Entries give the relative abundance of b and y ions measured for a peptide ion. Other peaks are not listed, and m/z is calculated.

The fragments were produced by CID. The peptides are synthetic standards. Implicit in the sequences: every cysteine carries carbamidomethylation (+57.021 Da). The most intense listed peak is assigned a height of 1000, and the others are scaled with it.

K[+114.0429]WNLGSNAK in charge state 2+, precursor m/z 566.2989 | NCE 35
218.150;30 = y2
332.193;60 = y3
400.706;100 = b6^2
419.225;100 = y4
429.224;350 = b2
457.728;30 = b7^2
476.246;540 = y5
493.246;30 = b8^2
543.267;230 = b3
589.330;300 = y6
656.351;240 = b4
703.373;1000 = y7
713.373;50 = b5
800.405;40 = b6
889.453;130 = y8
914.448;40 = b7
985.485;110 = b8

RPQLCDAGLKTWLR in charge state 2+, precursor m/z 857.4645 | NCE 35
254.161;20 = b2
288.203;20 = y2
421.203;10 = b7^2
449.714;20 = b8^2
474.282;30 = y3
495.304;30 = b4
530.301;10 = y9^2
570.303;20 = b10^2
575.330;40 = y4
620.827;20 = b11^2
655.334;30 = b5
703.425;40 = y5
713.867;20 = b12^2
730.888;20 = y12^2
770.361;940 = b6
779.414;80 = y13^2
816.509;50 = y6
841.398;70 = b7
873.531;30 = y7
898.420;30 = b8
944.568;1000 = y8
1011.504;120 = b9
1059.595;40 = y9
1139.599;90 = b10
1219.625;30 = y10
1240.647;20 = b11
1332.709;30 = y11
1426.726;20 = b12
1460.768;40 = y12
1539.810;90 = b13
1557.821;120 = y13

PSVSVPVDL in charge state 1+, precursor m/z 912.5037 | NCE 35
284.160;20 = b3
371.193;40 = b4
443.250;790 = y4
470.261;320 = b5
542.318;60 = y5
567.314;30 = b6
629.350;50 = y6
666.382;80 = b7
728.419;270 = y7
781.409;1000 = b8
815.451;30 = y8

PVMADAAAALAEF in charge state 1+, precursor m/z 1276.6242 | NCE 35
399.206;20 = b4
514.233;150 = b5
585.270;40 = b6
656.307;100 = b7
692.361;10 = y7
727.344;130 = b8
798.381;490 = b9
911.466;620 = b10
982.503;690 = b11
1111.545;1000 = b12

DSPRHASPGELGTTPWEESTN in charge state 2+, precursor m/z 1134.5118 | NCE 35
450.183;20 = y4
456.220;90 = b4
579.226;40 = y5
593.279;90 = b5
664.316;300 = b6
703.837;20 = b14^2
751.348;660 = b7
752.363;260 = b15^2
765.305;40 = y6
845.403;410 = b16^2
848.401;60 = b8
862.358;760 = y7
905.422;70 = b9
906.905;30 = y17^2
909.924;360 = b17^2
963.405;210 = y8
974.445;520 = b18^2
984.956;40 = y18^2
1017.961;170 = b19^2
1033.482;520 = y19^2
1034.465;660 = b10
1064.453;20 = y9
1068.485;630 = b20^2
1076.998;1000 = y20^2
1121.475;70 = y10
1147.549;320 = b11
1204.571;140 = b12
1234.559;170 = y11
1305.618;180 = b13
1363.601;110 = y12
1406.666;540 = b14
1420.623;30 = y13
1503.719;20 = b15
1517.675;490 = y14
1604.708;150 = y15
1675.745;40 = y16
1689.798;90 = b16
1812.803;40 = y17
1818.841;40 = b17

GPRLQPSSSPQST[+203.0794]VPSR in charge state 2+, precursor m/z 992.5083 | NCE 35
311.183;130 = b3
359.204;290 = y3
424.267;100 = b4
458.272;110 = y4
504.267;10 = b10^2
552.325;330 = b5
568.296;10 = b11^2
649.378;10 = b6
716.849;20 = y12^2
736.410;100 = b7
762.399;60 = y5
823.442;120 = b8
849.431;140 = y6
861.936;50 = b15^2
905.453;20 = b16^2
910.474;310 = b9
915.471;550 = y15^2
963.998;80 = y16^2
977.490;760 = y7
1007.527;10 = b10
1074.543;510 = y8
1135.585;160 = b11
1161.575;160 = y9
1222.617;50 = b12
1248.607;160 = y10
1335.639;110 = y11
1432.691;1000 = y12
1526.745;50 = b13
1560.750;130 = y13
1625.813;270 = b14
1673.834;380 = y14
1722.866;40 = b15
1809.898;160 = b16

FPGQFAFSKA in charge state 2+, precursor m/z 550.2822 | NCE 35
218.150;40 = y2
245.128;80 = b2
302.150;20 = b3
305.182;70 = y3
399.711;10 = y7^2
428.222;40 = y8^2
430.208;100 = b4
452.250;120 = y4
476.748;1000 = y9^2
505.758;150 = b9^2
523.287;150 = y5
577.277;50 = b5
648.314;140 = b6
670.356;200 = y6
795.382;140 = b7
798.414;40 = y7
855.436;370 = y8
882.414;110 = b8
952.489;90 = y9
1010.509;20 = b9

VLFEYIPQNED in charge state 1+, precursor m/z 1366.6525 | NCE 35
505.189;10 = y4
602.242;1000 = y5
652.334;20 = b5
715.326;50 = y6
765.418;110 = b6
878.389;30 = y7
990.529;20 = b8
1104.572;30 = b9
1154.500;20 = y9
1233.615;130 = b10

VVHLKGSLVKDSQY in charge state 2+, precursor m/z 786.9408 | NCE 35
310.140;20 = y2
336.203;260 = b3
397.172;20 = y3
449.287;200 = b4
512.199;10 = y4
577.382;90 = b5
588.859;110 = b11^2
619.343;20 = y11^2
632.375;50 = b12^2
634.404;50 = b6
640.294;280 = y5
687.872;490 = y12^2
696.404;1000 = b13^2
721.436;50 = b7
737.407;30 = y13^2
739.362;130 = y6
834.520;110 = b8
852.446;50 = y7
933.588;370 = b9
939.478;60 = y8
996.500;420 = y9
1061.683;110 = b10
1124.595;250 = y10
1176.710;130 = b11
1237.679;110 = y11
1263.742;90 = b12
1374.738;20 = y12

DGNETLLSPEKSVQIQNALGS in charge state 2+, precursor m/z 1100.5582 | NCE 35
461.235;30 = y5
589.294;120 = y6
630.273;20 = b6
685.867;20 = y13^2
702.378;50 = y7
743.357;60 = b7
749.873;20 = b14^2
806.415;30 = b15^2
830.437;140 = y8
842.467;10 = y16^2
870.444;60 = b16^2
892.991;10 = y17^2
927.442;120 = b9
929.505;20 = y9
962.984;1000 = b18^2
1016.537;20 = y10
1019.526;680 = b19^2
1043.045;20 = y20^2
1048.037;260 = b20^2
1056.484;30 = b10
1144.632;30 = y11
1184.579;20 = b11
1271.611;30 = b12
1273.675;10 = y12
1370.727;410 = y13
1457.759;210 = y14
1498.738;160 = b14
1570.844;40 = y15
1611.822;270 = b15
1683.928;10 = y16
1739.881;120 = b16
1853.924;20 = b17

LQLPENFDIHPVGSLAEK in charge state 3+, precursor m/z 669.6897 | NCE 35
242.150;160 = b2
355.234;130 = b3
525.801;70 = y10^2
583.314;10 = y11^2
604.330;20 = y6
713.870;20 = y13^2
778.391;10 = y14^2
800.451;40 = y8
826.918;1000 = y15^2
883.460;660 = y16^2
957.468;30 = b8

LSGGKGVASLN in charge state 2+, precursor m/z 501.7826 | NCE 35
201.123;210 = b2
246.145;170 = y2
315.166;20 = b4
333.177;140 = y3
379.214;40 = b9^2
401.725;60 = y9^2
404.214;310 = y4
435.756;190 = b10^2
443.261;60 = b5
445.241;80 = y10^2
560.304;50 = y6
599.351;400 = b7
670.388;370 = b8
688.399;20 = y7
745.420;30 = y8
757.420;310 = b9
802.442;470 = y9
870.504;1000 = b10
889.474;100 = y10

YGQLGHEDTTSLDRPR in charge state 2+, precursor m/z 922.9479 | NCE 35
272.172;70 = y2
349.151;30 = b3
428.273;420 = y3
473.259;10 = y8^2
543.300;20 = y4
656.384;180 = y5
663.823;60 = y11^2
692.334;90 = y12^2
709.315;20 = b13^2
743.416;40 = y6
748.876;90 = y13^2
785.358;230 = b7
787.366;30 = b14^2
812.906;40 = y14^2
835.892;30 = b15^2
841.416;40 = y15^2
844.464;100 = y7
900.385;1000 = b8
945.511;590 = y8
1001.432;50 = b9
1060.538;130 = y9
1102.480;40 = b10
1189.581;60 = y10
1302.596;20 = b12
1383.661;20 = y12
1417.623;670 = b13
1573.724;70 = b14
1670.777;20 = b15